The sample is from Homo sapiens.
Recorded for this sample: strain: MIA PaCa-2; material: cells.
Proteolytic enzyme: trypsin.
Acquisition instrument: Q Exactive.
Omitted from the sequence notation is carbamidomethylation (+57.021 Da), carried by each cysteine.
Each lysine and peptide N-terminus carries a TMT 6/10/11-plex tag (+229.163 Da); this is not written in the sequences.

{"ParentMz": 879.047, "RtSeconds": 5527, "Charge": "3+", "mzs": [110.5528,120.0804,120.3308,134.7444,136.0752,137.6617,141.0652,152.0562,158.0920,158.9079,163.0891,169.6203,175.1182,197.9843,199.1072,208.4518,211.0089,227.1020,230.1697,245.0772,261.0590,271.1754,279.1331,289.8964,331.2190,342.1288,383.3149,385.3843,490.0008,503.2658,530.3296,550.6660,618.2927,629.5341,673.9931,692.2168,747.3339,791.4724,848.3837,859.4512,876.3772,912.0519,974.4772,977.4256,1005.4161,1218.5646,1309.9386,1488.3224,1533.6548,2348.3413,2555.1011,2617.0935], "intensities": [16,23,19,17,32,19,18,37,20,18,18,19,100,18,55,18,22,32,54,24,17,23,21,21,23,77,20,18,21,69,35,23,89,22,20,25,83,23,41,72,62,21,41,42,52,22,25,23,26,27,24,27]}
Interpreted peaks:
| m/z | ion |
|---|---|
| 158.0920 | y1-NH3 |
| 175.1182 | y1 |
| 199.1072 | internal EP-CO |
| 227.1020 | internal EP |
| 230.1697 | whole tag |
| 245.0772 | internal DE |
| 271.1754 | y2-NH3 |
| 331.2190 | b1 |
| 342.1288 | internal PED |
| 503.2658 | b3 |
| 530.3296 | y4 |
| 618.2927 | b4 |
| 747.3339 | b5 |
| 848.3837 | a6 |
| 859.4512 | y7 |
| 876.3772 | b6 |
| 974.4772 | y8 |
| 977.4256 | a7 |
| 1005.4161 | b7 |
| 1533.6548 | y13 |
Top candidate: TGDDEEEPEDADEN[+0.9840]AEEELLR
Probability correct: 99%
Close rivals: n/a
Calculated mass: 2634.1143 Da; Matched intensity: 59%; Taxon: Homo sapiens; Residues the ladder does not order: G2-D3, E9-E13, A15-E17, E18-L20